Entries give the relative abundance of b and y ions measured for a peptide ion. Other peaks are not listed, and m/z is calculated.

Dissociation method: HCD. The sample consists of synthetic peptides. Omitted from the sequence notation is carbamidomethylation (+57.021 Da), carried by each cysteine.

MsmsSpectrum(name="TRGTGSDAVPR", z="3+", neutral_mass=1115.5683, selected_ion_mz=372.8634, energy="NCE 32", mz=np.array([158.092, 175.119, 272.172, 371.240, 442.277, 473.247, 557.304, 560.279, 675.306, 746.343]), intensity=np.array([11, 82, 100, 19, 33, 14, 12, 15, 45, 11]), ion=["b3++", "y1", "y2", "y3", "y4", "b5", "y5", "b6", "b7", "b8"])

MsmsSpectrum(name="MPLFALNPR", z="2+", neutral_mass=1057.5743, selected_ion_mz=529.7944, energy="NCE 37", mz=np.array([175.119, 229.101, 272.172, 342.185, 386.215, 464.274, 499.299, 570.336, 717.404, 830.488, 927.541]), intensity=np.array([12, 8, 12, 24, 5, 3, 17, 45, 100, 55, 28]), ion=["y1", "b2", "y2", "b3", "y3", "y8++", "y4", "y5", "y6", "y7", "y8"])

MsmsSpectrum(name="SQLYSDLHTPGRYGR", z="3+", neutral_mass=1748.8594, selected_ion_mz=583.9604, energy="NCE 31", mz=np.array([175.119, 216.098, 232.140, 329.182, 353.193, 395.204, 403.717, 472.246, 492.245, 528.789, 579.277, 586.302, 600.288, 629.818, 705.379, 711.350, 759.870, 767.892, 806.427, 943.486, 944.447]), intensity=np.array([2, 58, 1, 12, 3, 1, 3, 5, 1, 27, 1, 10, 1, 47, 4, 88, 4, 100, 2, 1, 1]), ion=["y1", "b2", "y2", "b3", "y6++", "y3", "y7++", "y8++", "b4", "y9++", "b5", "y10++", "b11++", "y11++", "y6", "y12++", "b13++", "y13++", "y7", "y8", "b8"])

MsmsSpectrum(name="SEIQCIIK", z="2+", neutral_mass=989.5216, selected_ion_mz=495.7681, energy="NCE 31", mz=np.array([147.113, 217.082, 260.197, 330.166, 331.189, 373.281, 387.731, 458.225, 533.312, 618.255, 661.370, 731.339, 774.454, 903.497]), intensity=np.array([21, 83, 17, 5, 2, 8, 10, 2, 42, 2, 62, 1, 100, 5]), ion=["y1", "b2", "y2", "b3", "y5++", "y3", "y6++", "b4", "y4", "b5", "y5", "b6", "y6", "y7"])

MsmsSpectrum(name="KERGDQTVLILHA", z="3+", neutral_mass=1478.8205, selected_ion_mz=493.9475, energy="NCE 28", mz=np.array([227.114, 258.145, 283.687, 293.651, 333.221, 340.198, 357.680, 408.204, 447.774, 453.282, 457.738, 514.280, 566.366, 570.822, 586.294, 611.849, 627.364, 665.434, 676.370, 714.353, 766.482, 815.401, 894.541, 914.469, 1027.553, 1140.637]), intensity=np.array([74, 3, 7, 24, 3, 35, 12, 52, 2, 35, 59, 55, 100, 64, 12, 5, 30, 27, 22, 6, 9, 9, 2, 7, 5, 3]), ion=["y2", "b2", "y5++", "b5++", "y6++", "y3", "b6++", "b7++", "y8++", "y4", "b8++", "b9++", "y5", "b10++", "b5", "y11++", "b11++", "y6", "y12++", "b6", "y7", "b7", "y8", "b8", "b9", "b10"])

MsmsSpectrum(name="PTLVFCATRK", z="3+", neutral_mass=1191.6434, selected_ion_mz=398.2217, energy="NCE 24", mz=np.array([147.113, 199.108, 202.634, 238.153, 303.214, 312.192, 318.168, 391.703, 404.262, 411.260, 441.237, 475.299, 497.779, 523.776, 548.303, 558.329, 635.329, 718.359, 782.398, 881.466, 994.550]), intensity=np.array([4, 19, 2, 4, 3, 19, 14, 42, 26, 38, 41, 62, 61, 1, 100, 11, 49, 1, 52, 22, 1]), ion=["y1", "b2", "y3++", "y4++", "y2", "b3", "y5++", "y6++", "y3", "b4", "y7++", "y4", "y8++", "b9++", "y9++", "b5", "y5", "b6", "y6", "y7", "y8"])

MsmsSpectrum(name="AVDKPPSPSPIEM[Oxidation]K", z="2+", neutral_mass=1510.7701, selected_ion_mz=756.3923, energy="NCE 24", mz=np.array([171.113, 286.140, 294.148, 414.235, 423.191, 511.287, 549.779, 613.826, 633.328, 671.340, 695.372, 817.412, 879.457, 1001.497, 1089.594, 1098.550, 1218.636]), intensity=np.array([6, 8, 8, 21, 5, 5, 18, 20, 11, 14, 4, 7, 5, 14, 3, 100, 7]), ion=["b2", "b3", "y2", "b4", "y3", "b5", "y10++", "y11++", "y5", "y12++", "b7", "y7", "b9", "y9", "b11", "y10", "b12"])

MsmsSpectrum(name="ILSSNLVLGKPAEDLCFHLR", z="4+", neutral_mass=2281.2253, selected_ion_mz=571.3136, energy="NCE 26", mz=np.array([175.119, 227.175, 288.203, 423.226, 515.282, 552.296, 628.005, 629.306, 657.016, 686.026, 719.401, 721.864, 723.721, 732.361, 778.406, 827.940, 1257.604]), intensity=np.array([12, 42, 9, 8, 15, 18, 7, 20, 13, 100, 6, 27, 27, 10, 48, 36, 6]), ion=["y1", "b2", "y2", "y6++", "b5", "y14+++", "y16+++", "y10++", "y17+++", "y18+++", "b14++", "y12++", "y19+++", "y5", "y13++", "y14++", "y10"])

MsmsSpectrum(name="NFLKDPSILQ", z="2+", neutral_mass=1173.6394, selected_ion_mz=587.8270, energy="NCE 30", mz=np.array([147.076, 260.160, 262.119, 373.245, 375.203, 401.708, 458.250, 460.277, 503.298, 514.792, 557.329, 618.325, 672.356, 800.451, 802.409, 913.535, 915.493, 1028.578]), intensity=np.array([100, 57, 20, 1, 19, 1, 1, 1, 2, 1, 9, 22, 2, 14, 15, 18, 38, 12]), ion=["y1", "y2", "b2", "y3", "b3", "b7++", "b8++", "y4", "b4", "b9++", "y5", "b5", "y6", "y7", "b7", "y8", "b8", "b9"])

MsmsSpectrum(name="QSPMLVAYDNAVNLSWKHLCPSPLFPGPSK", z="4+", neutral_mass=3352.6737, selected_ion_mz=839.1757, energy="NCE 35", mz=np.array([147.113, 216.098, 331.198, 388.219, 485.272, 632.340, 656.344, 718.871, 727.381, 782.919, 842.477, 876.441, 919.475, 1026.562, 1033.038, 1082.572, 1186.593, 1299.677, 1436.735]), intensity=np.array([20, 23, 16, 9, 100, 17, 10, 10, 7, 8, 21, 14, 11, 30, 21, 12, 11, 10, 9]), ion=["y1", "b2", "y3", "y4", "y5", "y6", "b6", "y13++", "b7", "y14++", "y8", "y23+++", "y16++", "y10", "y18++", "y19++", "y11", "y12", "y13"])

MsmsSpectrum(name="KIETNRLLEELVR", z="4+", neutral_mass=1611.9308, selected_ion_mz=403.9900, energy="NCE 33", mz=np.array([175.119, 194.139, 242.186, 274.187, 371.229, 371.714, 387.271, 428.256, 480.280, 484.798, 514.317, 516.314, 549.319, 586.320, 645.357]), intensity=np.array([100, 1, 5, 58, 4, 24, 33, 12, 2, 6, 2, 14, 5, 4, 3]), ion=["y1", "y3++", "b2", "y2", "b3", "b6++", "y3", "b7++", "b12+++", "b8++", "y8++", "y4", "b9++", "b5", "y5"])

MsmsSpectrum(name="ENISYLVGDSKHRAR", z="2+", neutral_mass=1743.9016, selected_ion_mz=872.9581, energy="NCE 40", mz=np.array([175.119, 244.093, 246.156, 357.177, 402.257, 435.239, 444.209, 463.749, 513.284, 539.316, 569.826, 607.272, 651.357, 667.411, 694.873, 751.415, 754.443, 808.437, 869.470, 926.492, 1025.560, 1138.644, 1301.707, 1388.739, 1499.760]), intensity=np.array([28, 100, 16, 23, 5, 1, 10, 4, 5, 8, 7, 4, 7, 3, 8, 4, 37, 6, 11, 13, 9, 7, 4, 4, 2]), ion=["y1", "b2", "y2", "b3", "y3", "y7++", "b4", "y8++", "y9++", "y4", "y10++", "b5", "y11++", "y5", "y12++", "y13++", "y6", "y14++", "y7", "y8", "y9", "y10", "y11", "y12", "b13"])

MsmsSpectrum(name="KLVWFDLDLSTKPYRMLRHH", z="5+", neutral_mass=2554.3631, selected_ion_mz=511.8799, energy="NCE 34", mz=np.array([156.077, 242.186, 264.171, 293.136, 341.255, 475.923, 506.767, 513.617, 527.334, 551.960, 555.293, 589.654, 619.340, 627.997, 669.864, 674.402, 677.019, 713.380, 769.922, 789.429, 827.436, 883.978, 941.491]), intensity=np.array([61, 7, 3, 3, 26, 24, 2, 25, 37, 33, 47, 17, 17, 23, 39, 8, 5, 100, 43, 19, 58, 6, 5]), ion=["y1", "b2", "b4++", "y2", "b3", "y11+++", "y7++", "y12+++", "b4", "y13+++", "y8++", "y14+++", "y9++", "y15+++", "y10++", "b5", "y16+++", "y11++", "y12++", "b6", "y13++", "y14++", "y15++"])

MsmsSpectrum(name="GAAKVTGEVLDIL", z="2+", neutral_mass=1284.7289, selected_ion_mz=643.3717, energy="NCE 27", mz=np.array([129.066, 132.102, 200.103, 245.186, 357.693, 360.213, 407.227, 427.266, 463.769, 473.297, 521.282, 528.314, 572.365, 577.824, 585.336, 714.378, 758.429, 813.446, 859.477, 926.531, 1041.557, 1086.641, 1154.642, 1157.678]), intensity=np.array([3, 5, 2, 28, 3, 4, 18, 11, 16, 3, 49, 17, 1, 4, 2, 30, 1, 39, 1, 14, 100, 1, 4, 1]), ion=["b2", "y1", "b3", "y2", "b8++", "y3", "b9++", "b5", "b10++", "y4", "b11++", "b6", "y5", "b12++", "b7", "b8", "y7", "b9", "y8", "b10", "b11", "y10", "b12", "y11"])